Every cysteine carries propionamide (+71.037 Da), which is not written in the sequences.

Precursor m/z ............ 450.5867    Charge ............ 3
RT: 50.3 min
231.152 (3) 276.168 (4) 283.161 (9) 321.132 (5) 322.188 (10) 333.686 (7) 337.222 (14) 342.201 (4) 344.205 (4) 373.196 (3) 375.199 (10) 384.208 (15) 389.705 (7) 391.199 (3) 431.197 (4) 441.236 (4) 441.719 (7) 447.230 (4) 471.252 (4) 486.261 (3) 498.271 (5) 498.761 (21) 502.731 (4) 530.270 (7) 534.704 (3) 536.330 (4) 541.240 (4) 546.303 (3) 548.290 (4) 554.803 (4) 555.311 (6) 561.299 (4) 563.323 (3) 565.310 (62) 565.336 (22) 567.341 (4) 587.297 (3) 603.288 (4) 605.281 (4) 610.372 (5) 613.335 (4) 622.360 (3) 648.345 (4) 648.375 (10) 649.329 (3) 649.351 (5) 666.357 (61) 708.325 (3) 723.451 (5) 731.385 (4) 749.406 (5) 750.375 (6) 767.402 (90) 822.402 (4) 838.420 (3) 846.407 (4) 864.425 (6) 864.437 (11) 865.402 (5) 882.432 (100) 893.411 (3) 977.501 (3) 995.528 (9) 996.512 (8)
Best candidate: QLLLDTTDKFR
Est. probability: 0.99
Lower-ranked matches: none in contention
Modified residues: none
Molecular formula: C60H100N16O19
Theoretical neutral mass: 1348.7351 Da
Mass error: +2.4 ppm
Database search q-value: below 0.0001
From protein: Spectrin beta chain, non-erythrocytic 2 (SPTBN2, O15020)
Neutral mass: 1348.738 Da
Order not fixed by the main ion series: Q1-L2, D8-K9, F10-R11
Annotation: 322.188: y2, 565.310: y4, 283.161: y4++, 666.357: y5, 333.686: y5++, 767.402: y6, 384.208: y6++, 882.432: y7, 441.719: y7++, 995.528: y8, 498.271: y8++, 554.803: y9++, 548.290: y4-NH3, 648.345: y5-H2O, 649.329: y5-NH3, 749.406: y6-H2O, 750.375: y6-NH3, 375.199: y6-H2O++, 864.425: y7-H2O, 865.402: y7-NH3, 977.501: y8-H2O, 337.222: b3-H2O, 565.336: b5-H2O, 342.201: internal LLD, 391.199: internal DKF

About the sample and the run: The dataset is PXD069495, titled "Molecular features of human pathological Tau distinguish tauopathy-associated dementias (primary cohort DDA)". The sample under study is from Homo sapiens. Conditions of this sample: material: cerebral cortex; clinical group: chronic traumatic encephalopathy; extract: sarkosyl-insoluble fraction. The enzyme used for digestion was trypsin. The experiment used timsTOF Pro as its mass spectrometer.